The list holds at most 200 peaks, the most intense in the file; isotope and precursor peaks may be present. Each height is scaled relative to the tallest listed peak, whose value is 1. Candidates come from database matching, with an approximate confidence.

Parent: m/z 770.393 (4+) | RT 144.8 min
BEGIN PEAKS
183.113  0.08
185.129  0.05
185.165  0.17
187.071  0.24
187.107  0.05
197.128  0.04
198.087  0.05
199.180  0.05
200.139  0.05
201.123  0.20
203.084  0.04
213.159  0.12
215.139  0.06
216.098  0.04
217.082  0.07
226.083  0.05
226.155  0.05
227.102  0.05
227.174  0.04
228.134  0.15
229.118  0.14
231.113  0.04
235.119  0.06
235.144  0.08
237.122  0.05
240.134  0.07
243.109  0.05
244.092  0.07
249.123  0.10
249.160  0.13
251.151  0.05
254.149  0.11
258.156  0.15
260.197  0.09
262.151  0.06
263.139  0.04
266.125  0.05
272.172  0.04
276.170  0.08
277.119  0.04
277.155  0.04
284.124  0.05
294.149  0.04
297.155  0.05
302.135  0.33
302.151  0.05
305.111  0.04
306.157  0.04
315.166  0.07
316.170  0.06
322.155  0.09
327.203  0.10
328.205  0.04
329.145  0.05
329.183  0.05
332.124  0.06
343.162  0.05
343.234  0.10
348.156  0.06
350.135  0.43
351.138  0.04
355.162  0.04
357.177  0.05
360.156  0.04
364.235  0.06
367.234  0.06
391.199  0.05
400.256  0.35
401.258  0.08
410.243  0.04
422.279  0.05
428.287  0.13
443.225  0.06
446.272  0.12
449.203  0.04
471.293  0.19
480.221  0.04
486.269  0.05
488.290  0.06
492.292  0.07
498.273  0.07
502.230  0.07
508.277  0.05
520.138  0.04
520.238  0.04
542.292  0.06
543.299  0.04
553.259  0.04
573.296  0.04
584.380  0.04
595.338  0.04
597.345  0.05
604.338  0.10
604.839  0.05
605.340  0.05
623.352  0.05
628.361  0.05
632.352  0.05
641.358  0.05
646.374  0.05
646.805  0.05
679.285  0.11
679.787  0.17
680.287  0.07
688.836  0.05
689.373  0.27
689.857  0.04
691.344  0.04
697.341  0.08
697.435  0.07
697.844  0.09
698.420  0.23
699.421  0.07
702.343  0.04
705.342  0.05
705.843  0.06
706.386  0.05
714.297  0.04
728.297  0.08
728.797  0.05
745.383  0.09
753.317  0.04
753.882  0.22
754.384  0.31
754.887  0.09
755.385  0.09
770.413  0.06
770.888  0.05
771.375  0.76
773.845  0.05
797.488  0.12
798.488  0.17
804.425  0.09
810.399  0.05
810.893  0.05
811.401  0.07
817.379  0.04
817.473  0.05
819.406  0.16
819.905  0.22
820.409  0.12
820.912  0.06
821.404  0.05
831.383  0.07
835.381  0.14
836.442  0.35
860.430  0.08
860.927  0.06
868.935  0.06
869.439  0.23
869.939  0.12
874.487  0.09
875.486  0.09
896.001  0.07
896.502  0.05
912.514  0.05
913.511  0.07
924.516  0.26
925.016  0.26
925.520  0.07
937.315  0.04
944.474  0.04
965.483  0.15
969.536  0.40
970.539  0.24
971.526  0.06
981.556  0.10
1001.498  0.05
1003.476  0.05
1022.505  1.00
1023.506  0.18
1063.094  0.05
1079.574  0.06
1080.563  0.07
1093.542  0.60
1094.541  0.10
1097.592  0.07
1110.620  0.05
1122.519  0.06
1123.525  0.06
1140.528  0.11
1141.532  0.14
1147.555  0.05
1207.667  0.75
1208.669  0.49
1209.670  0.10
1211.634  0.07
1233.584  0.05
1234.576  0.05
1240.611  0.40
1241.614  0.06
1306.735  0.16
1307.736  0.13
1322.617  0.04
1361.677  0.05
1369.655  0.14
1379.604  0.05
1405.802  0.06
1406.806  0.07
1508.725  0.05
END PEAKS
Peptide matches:
1) EVFKTDDPAHPGVLMVMNQGDVNLAGPVK: 0.99
Elemental formula: C135H216N36O42S2; Explained intensity: 26%; Bonds covered: 18 of 28; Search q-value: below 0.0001; Protein match: Sulfate adenylyltransferase (sat, Q8KE30); Taxon: Chlorobaculum tepidum; Measured neutral mass: 3077.543 Da; Residues the ladder does not order: E1-V2, F3-D7, P8-A9, P11-V13, P27-K29
Peaks accounted for:
a2: 201.123
b2: 229.118
int. PGV: 254.149
int. DPA: 284.124
int. PAH: 306.157
int. VNL: 327.203
int. VNL iso1: 328.205
int. DVN: 329.145
y3: 343.234
int. PGVL: 367.234
y4: 400.256
y4 iso1: 401.258
y5: 471.293
b4-H2O: 486.269
int. PGVLM: 498.273
y6: 584.380
int. PGVLMV: 597.345
b13(2+): 697.341
b13(2+) iso1: 697.844
y7: 698.420
y7 iso1: 699.421
b6-H2O: 702.343
b14(2+): 753.882
b14(2+) iso1: 754.384
b14(2+) iso2: 754.887
b14(2+) iso3: 755.385
y8: 797.488
b15-H2O(2+): 810.399
b7-H2O: 817.379
b15(2+): 819.406
b15(2+) iso1: 819.905
b15(2+) iso2: 820.409
b15(2+) iso3: 820.912
b7: 835.381
b16-NH3(2+): 860.430
b16-NH3(2+) iso1: 860.927
b16(2+): 868.935
y9: 912.514
y10: 969.536
y10 iso1: 970.539
b9: 1003.476
y11-H2O: 1079.574
y11-NH3: 1080.563
y11: 1097.592
b10-H2O: 1122.519
b10-H2O iso1: 1123.525
b10: 1140.528
b21(2+): 1141.532
y12: 1211.634
Likely co-fragmented peptide: TAEFAGEFGWALSR [z=2] - y2 262.151, b3 302.135, y4 446.272, b4 449.203, b5 520.238, y5 632.352, y6 689.373, y7 836.442, y8 965.483, y9 1022.505, y10 1093.542, y11 1240.611, y12 1369.655

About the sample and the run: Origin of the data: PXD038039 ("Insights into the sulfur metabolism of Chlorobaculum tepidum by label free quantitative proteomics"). In terms of species, the sample is from Chlorobaculum tepidum TLS. The sample was digested using trypsin. The fragmentation method was HCD.